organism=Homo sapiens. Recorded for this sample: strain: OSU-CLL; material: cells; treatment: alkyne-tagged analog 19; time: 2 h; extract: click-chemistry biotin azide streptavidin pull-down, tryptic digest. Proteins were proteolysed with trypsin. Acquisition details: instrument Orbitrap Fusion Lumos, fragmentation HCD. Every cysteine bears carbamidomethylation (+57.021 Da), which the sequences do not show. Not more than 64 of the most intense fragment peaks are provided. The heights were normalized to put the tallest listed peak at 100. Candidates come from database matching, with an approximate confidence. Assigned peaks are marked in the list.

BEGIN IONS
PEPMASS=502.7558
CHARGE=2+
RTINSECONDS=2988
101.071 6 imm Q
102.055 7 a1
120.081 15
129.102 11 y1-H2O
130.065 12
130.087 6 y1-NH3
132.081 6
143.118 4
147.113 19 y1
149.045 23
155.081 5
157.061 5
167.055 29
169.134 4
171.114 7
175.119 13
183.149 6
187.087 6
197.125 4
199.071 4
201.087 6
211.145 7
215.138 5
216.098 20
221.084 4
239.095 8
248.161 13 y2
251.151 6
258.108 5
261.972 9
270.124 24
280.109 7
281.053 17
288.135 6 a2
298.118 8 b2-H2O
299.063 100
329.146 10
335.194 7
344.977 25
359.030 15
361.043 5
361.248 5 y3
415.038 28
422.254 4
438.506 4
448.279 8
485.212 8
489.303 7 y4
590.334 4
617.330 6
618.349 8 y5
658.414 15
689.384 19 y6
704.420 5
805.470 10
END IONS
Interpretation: EWAEQLTK
Confidence in the match: 0.99
Formula: C45H69N11O15
Precursor mass error: -0.4 ppm
Explained intensity: 18%
Cleavages seen: 6 of 7
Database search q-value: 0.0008
Protein: SURP and G-patch domain-containing protein 1 (SUGP1, Q8IWZ8)
Residues: 510-517
Protein's organism: Homo sapiens
Order not shown by the fragments: E1-W2